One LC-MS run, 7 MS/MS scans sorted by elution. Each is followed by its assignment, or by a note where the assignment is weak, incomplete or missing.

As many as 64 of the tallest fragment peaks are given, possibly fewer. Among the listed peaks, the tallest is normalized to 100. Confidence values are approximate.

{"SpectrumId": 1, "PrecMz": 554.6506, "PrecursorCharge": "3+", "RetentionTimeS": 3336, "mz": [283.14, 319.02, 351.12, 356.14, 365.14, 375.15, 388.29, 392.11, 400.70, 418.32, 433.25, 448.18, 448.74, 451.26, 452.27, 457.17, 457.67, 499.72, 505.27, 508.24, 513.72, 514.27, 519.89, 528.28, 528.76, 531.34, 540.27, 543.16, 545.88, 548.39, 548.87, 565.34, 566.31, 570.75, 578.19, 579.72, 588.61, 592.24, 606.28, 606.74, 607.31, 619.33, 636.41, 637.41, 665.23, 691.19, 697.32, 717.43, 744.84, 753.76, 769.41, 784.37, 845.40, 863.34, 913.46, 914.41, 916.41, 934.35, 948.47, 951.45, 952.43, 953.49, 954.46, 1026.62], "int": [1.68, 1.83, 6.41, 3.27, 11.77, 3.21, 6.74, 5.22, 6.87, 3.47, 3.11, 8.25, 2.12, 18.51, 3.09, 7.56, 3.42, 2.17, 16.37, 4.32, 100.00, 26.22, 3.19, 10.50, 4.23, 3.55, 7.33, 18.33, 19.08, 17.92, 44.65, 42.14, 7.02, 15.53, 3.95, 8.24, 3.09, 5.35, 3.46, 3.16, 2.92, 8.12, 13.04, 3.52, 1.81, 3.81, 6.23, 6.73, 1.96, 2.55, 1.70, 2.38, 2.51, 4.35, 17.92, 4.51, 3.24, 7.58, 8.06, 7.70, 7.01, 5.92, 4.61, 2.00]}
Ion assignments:
- 451.26: y1
- 565.34: y2
- 636.41: y3
- 697.32: b3
- 784.37: b4
- 913.46: b5
- 1026.62: b6
- 513.72: b6++
- 548.39: y2-NH3
- 619.33: y3-NH3
- 948.47: y6-NH3
- 448.18: b5-H2O++
- 548.87: prec-H2O+++
- 452.27: y1 isotope
- 566.31: y2 isotope
- 637.41: y3 isotope
- 914.41: b5 isotope
Call: [TMTpro]-QTYSELANK[TMTpro]
Certainty: confident, 99%
Next best: n/a

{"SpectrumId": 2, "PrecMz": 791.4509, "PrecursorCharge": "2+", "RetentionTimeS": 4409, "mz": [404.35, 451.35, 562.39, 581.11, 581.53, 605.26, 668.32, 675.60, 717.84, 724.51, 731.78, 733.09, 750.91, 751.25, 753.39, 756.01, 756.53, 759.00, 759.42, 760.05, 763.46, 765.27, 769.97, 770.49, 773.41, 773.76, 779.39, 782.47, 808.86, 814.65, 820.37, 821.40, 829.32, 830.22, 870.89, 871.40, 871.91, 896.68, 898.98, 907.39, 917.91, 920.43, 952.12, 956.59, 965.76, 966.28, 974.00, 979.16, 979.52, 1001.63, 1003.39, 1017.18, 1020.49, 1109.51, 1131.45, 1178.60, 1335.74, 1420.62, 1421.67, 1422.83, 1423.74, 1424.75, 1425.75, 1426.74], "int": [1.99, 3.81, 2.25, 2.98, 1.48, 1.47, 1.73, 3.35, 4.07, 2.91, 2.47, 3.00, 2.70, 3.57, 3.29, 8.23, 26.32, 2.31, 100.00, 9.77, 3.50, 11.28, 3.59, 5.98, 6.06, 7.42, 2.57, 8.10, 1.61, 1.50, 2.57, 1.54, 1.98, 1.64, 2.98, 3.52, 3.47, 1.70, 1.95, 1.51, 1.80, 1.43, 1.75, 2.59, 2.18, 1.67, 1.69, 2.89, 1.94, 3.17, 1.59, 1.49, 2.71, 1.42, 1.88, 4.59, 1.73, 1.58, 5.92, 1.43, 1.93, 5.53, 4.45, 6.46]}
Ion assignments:
- 820.37: y8
- 1020.49: y10
- 562.39: b3
- 675.60: b4
- 782.47: prec-H2O++
- 821.40: y8 isotope
Call: [TMTpro]-SGIISASM[Oxidation]LGLGR
Certainty: probable, 90%
Next best: n/a

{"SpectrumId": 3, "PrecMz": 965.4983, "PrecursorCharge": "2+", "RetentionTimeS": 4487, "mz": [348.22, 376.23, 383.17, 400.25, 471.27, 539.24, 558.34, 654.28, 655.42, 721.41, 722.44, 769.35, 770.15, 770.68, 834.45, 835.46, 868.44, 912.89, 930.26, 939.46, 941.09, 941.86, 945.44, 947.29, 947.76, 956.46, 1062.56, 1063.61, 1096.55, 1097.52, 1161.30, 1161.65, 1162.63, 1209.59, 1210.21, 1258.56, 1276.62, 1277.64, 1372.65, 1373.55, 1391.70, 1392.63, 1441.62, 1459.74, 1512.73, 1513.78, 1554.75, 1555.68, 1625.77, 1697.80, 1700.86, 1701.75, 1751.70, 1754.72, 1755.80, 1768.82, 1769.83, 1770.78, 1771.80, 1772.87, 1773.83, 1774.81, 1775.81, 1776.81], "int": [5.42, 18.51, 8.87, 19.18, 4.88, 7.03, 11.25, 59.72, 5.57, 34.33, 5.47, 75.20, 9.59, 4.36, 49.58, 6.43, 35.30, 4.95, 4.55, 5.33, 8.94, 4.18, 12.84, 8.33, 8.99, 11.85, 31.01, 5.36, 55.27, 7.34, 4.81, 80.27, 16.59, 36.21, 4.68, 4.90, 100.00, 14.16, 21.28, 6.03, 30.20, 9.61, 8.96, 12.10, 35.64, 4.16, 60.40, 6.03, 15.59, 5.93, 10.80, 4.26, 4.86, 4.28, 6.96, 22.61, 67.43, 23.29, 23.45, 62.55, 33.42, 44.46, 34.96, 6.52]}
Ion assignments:
- 400.25: y4
- 471.27: y5
- 558.34: y6
- 721.41: y7
- 834.45: y8
- 1062.56: y10
- 1161.65: y11
- 1276.62: y12
- 1391.70: y13
- 1554.75: y14
- 376.23: b1
- 539.24: b2
- 654.28: b3
- 769.35: b4
- 868.44: b5
- 1096.55: b7
- 1209.59: b8
- 1372.65: b9
- 1459.74: b10
- 1755.80: b14
- 383.17: y4-NH3
- 945.44: y9-H2O
- 1258.56: y12-H2O
- 1441.62: b10-H2O
- 1512.73: b11-H2O
- 348.22: a1
- 939.46: a6
- 956.46: prec-H2O++
- 655.42: b3 isotope
- 722.44: y7 isotope
- 770.15: b4 isotope
- 835.46: y8 isotope
- 1063.61: y10 isotope
- 1097.52: b7 isotope
- 1162.63: y11 isotope
- 1277.64: y12 isotope
- 1373.55: b9 isotope
- 1392.63: y13 isotope
- 1555.68: y14 isotope
Call: [TMTpro]-AYDDVVEIYSAPGAR
Certainty: confident, 99%
Next best: n/a

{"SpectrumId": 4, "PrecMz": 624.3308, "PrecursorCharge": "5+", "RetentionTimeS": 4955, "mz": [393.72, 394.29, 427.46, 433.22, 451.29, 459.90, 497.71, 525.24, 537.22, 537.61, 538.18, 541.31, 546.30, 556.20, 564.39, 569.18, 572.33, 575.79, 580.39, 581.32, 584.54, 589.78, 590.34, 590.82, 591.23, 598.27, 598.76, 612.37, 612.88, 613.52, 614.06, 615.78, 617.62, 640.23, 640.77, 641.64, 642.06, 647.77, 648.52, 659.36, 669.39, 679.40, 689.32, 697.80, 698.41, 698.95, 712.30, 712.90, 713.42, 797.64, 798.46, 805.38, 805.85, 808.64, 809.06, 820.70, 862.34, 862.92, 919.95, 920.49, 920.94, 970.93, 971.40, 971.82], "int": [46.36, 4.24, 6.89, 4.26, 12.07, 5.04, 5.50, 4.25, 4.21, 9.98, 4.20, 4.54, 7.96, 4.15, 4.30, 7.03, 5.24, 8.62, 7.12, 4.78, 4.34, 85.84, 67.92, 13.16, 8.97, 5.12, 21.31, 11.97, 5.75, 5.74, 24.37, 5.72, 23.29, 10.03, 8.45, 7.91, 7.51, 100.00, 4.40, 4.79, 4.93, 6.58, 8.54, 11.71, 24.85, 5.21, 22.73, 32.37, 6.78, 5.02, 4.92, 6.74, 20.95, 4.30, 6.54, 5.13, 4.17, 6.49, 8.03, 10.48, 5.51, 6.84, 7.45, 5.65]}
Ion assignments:
- 589.78: y7++
- 697.80: y9++
- 433.22: b1
- 546.30: b2
- 659.36: b3
- 612.37: b7++
- 647.77: b8++
- 712.90: b9++
- 805.85: b10++
- 919.95: b12++
Call: [TMTpro]-QLLWQHIAEWNDTPETDK[TMTpro]ER
Certainty: confident, 99%
Next best: n/a

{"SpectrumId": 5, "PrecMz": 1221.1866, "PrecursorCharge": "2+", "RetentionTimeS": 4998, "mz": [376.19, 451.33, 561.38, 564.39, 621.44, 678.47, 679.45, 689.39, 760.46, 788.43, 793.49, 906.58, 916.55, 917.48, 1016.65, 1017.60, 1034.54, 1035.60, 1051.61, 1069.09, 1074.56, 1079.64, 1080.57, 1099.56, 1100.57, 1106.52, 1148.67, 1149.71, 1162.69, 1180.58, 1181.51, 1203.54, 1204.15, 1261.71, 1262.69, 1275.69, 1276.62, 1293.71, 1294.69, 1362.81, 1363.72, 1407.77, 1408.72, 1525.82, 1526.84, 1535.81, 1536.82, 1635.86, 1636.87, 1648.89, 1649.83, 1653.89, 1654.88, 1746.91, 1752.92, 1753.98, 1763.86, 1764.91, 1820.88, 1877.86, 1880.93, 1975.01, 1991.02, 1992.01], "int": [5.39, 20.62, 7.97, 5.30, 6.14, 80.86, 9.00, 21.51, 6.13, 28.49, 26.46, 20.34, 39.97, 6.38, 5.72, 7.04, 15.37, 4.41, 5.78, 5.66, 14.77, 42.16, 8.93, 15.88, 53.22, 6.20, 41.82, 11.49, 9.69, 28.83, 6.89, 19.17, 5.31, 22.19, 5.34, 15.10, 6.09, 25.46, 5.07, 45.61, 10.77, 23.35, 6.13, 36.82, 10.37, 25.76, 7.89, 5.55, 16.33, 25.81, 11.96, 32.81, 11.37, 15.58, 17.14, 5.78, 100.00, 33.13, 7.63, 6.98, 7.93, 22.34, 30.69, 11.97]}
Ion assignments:
- 451.33: y1
- 564.39: y2
- 621.44: y3
- 678.47: y4
- 793.49: y5
- 906.58: y6
- 1034.54: y7
- 1148.67: y8
- 1261.71: y9
- 1362.81: y10
- 1525.82: y11
- 1653.89: y12
- 1752.92: y13
- 1880.93: y14
- 376.19: b1
- 561.38: b3
- 689.39: b4
- 788.43: b5
- 916.55: b6
- 1079.64: b7
- 1180.58: b8
- 1293.71: b9
- 1407.77: b10
- 1535.81: b11
- 1648.89: b12
- 1763.86: b13
- 1820.88: b14
- 1877.86: b15
- 1991.02: b16
- 1016.65: y7-H2O
- 1017.60: y7-NH3
- 1635.86: y12-H2O
- 1636.87: y12-NH3
- 1162.69: b8-H2O
- 1275.69: b9-H2O
- 1746.91: b13-NH3
- 760.46: a5
- 1051.61: a7
- 679.45: y4 isotope
- 917.48: b6 isotope
- 1035.60: y7 isotope
- 1080.57: b7 isotope
- 1149.71: y8 isotope
- 1181.51: b8 isotope
- 1262.69: y9 isotope
- 1294.69: b9 isotope
- 1363.72: y10 isotope
- 1408.72: b10 isotope
- 1526.84: y11 isotope
- 1536.82: b11 isotope
- 1649.83: b12 isotope
- 1654.88: y12 isotope
- 1753.98: y13 isotope
- 1764.91: b13 isotope
- 1992.01: b16 isotope
Call: [TMTpro]-AGQQVQYTLNQLDGGLK[TMTpro]
Certainty: possible, 50%
Next best: [TMTpro]-AGQQVQYTLNQIDGGLK[TMTpro] (possible, 50%)

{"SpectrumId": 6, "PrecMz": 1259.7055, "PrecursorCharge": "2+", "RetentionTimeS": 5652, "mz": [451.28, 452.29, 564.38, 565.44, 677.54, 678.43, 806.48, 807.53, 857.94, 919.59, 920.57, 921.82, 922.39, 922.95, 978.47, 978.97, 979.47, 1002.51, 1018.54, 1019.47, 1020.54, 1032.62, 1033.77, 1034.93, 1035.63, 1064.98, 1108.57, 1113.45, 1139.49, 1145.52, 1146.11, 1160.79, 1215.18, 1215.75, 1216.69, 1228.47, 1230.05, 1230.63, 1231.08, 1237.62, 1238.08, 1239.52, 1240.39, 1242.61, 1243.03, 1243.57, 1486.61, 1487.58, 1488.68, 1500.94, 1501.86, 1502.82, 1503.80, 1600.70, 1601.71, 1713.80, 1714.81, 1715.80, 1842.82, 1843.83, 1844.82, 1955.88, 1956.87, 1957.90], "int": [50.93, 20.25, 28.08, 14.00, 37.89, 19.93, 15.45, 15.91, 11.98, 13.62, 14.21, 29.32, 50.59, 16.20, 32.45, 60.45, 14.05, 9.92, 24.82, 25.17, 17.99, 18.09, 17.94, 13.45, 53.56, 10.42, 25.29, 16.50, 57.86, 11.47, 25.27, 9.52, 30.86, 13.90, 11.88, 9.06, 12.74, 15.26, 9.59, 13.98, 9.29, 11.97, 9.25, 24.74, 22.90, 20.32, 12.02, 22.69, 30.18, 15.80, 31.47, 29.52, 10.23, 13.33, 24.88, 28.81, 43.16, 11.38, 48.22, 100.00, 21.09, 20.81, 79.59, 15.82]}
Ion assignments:
- 451.28: y1
- 564.38: y2
- 677.54: y3
- 806.48: y4
- 919.59: y5
- 1032.62: y6
- 1500.94: y10
- 1018.54: b5
- 1486.61: b9
- 978.47: b13++
- 452.29: y1 isotope
- 565.44: y2 isotope
- 678.43: y3 isotope
Call: [TMTpro]-SC[Carbamidomethyl]FYRPQNELLELLK[TMTpro]
Certainty: confident, 99%
Next best: n/a

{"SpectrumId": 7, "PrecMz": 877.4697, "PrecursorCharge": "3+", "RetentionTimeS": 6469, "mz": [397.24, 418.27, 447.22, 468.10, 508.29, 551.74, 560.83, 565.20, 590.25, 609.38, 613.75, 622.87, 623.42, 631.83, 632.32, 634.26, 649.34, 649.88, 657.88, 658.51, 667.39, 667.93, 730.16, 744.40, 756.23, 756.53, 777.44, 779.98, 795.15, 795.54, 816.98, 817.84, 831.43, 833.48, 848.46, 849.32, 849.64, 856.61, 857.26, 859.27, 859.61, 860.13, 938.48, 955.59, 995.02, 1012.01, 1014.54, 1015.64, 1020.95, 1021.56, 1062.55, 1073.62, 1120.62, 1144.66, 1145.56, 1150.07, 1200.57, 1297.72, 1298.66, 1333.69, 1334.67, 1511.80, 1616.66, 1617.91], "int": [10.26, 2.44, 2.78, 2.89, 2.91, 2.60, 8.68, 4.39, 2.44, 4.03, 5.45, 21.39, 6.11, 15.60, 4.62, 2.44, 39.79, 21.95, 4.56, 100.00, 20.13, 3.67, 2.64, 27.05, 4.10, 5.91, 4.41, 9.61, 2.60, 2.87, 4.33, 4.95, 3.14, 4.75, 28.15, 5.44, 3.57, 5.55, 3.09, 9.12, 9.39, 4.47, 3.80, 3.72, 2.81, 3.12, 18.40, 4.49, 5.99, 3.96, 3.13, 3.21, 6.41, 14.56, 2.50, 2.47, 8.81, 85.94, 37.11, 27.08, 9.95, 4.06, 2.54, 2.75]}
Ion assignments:
- 590.25: y5
- 1014.54: y9
- 1297.72: y11
- 649.34: y11++
- 418.27: b1
- 565.20: b2
- 777.44: b4
- 848.46: b5
- 631.83: b9++
- 1333.69: b10
- 667.39: b10++
- 1616.66: b12
- 1020.95: b16++
- 658.51: b10-H2O++
- 955.59: b15-H2O++
- 1012.01: b16-H2O++
- 1200.57: y10 or b19++
- 849.32: b5 isotope
- 1015.64: y9 isotope
- 1298.66: y11 isotope
- 1334.67: b10 isotope
Call: [TMTpro]-LFPDAPTDTAPWPTLLWATGR
Certainty: probable, 90%
Next best: n/a

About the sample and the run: The sample analysed here came from Streptomyces formicae. Sample conditions: material: whole-cell biomass; medium: SFM agar; time: 5 days growth. The sample was digested using trypsin. Tandem mass spectra were obtained on Orbitrap Eclipse by means of CID fragmentation. MS2 resolution: low (0.5 m/z tolerance).